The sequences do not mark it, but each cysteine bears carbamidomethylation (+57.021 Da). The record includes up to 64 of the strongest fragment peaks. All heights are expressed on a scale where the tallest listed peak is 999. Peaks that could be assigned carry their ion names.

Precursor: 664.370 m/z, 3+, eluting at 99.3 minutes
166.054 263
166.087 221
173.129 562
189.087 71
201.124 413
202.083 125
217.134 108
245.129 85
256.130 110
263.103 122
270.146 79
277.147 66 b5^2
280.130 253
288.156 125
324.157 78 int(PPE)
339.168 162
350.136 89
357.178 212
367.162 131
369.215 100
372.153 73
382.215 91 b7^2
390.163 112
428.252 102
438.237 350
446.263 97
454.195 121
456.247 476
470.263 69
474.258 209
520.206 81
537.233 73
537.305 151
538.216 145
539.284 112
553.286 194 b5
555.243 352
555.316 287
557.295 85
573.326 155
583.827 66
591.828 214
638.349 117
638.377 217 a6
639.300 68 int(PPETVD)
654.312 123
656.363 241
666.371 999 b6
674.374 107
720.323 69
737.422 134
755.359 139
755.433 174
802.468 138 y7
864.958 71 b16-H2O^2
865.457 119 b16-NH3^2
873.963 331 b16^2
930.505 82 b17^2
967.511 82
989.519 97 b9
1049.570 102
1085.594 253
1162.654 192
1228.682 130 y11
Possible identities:
1. ARNPNLPPETVDSLKNIL | 90%
Molecular formula: C87H147N25O28
Explained intensity: 24%
Backbone bonds with an ion: 7 of 17
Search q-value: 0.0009
Species: Homo sapiens
Measured neutral mass: 1990.088 Da

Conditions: Source species: Homo sapiens. Peptides were produced with chymotrypsin as the protease. These are HCD spectra.